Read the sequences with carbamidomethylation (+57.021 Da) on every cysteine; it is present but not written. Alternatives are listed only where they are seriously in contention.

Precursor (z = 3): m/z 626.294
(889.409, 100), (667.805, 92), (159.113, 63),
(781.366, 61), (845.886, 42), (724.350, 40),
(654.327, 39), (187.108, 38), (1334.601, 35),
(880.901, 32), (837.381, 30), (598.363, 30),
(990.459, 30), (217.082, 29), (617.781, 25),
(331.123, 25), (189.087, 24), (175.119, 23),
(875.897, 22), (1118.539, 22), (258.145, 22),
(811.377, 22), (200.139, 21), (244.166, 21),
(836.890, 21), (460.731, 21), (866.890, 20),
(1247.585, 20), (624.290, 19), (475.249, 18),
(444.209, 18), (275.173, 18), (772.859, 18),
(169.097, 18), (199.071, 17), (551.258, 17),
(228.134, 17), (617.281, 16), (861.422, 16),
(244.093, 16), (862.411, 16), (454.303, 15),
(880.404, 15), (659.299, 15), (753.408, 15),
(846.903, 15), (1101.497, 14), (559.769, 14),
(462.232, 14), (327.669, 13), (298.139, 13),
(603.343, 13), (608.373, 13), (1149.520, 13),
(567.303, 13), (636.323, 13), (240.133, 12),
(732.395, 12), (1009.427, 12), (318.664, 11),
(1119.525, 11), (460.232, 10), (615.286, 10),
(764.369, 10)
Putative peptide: VSENLSEQEEEKAEQK (99%)
Explained intensity: 70%
Fragment assignments: {"a2": 159.113, "b2-H2O": 169.097, "b2": 187.108, "internal SE-CO": 189.087, "internal SE-H2O": 199.071, "internal KA": 200.139, "internal SE": 217.082, "internal NL": 228.134, "internal EN": 244.093, "y2-NH3": 258.145, "y2": 275.173, "b3-H2O": 298.139, "internal SEN": 331.123, "internal SENL": 444.209, "y4": 475.249, "y9-NH3++": 551.258, "y9++": 559.769, "y5": 603.343, "y10-H2O++": 615.286, "y10++": 624.290, "y11-NH3++": 659.299, "y11++": 667.805, "y12++": 724.350, "y6": 732.395, "y13-NH3++": 772.859, "y13++": 781.366, "y14-H2O++": 836.890, "y14-NH3++": 837.381, "y14++": 845.886, "y7": 861.422, "y15-H2O++": 880.404, "y15-NH3++": 880.901, "y15++": 889.409, "y8": 990.459, "y9-NH3": 1101.497, "y9": 1118.539, "y10": 1247.585, "y11": 1334.601}

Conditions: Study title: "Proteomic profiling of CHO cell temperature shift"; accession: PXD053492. Source organism: Cricetulus griseus. Recorded for this sample: strain: CHO-K1 (monoclonal antibody producing); material: cells; medium: SFM-II; treatment: 37 °C (no shift). Digestion: trypsin. Instrument: Orbitrap Eclipse, HCD.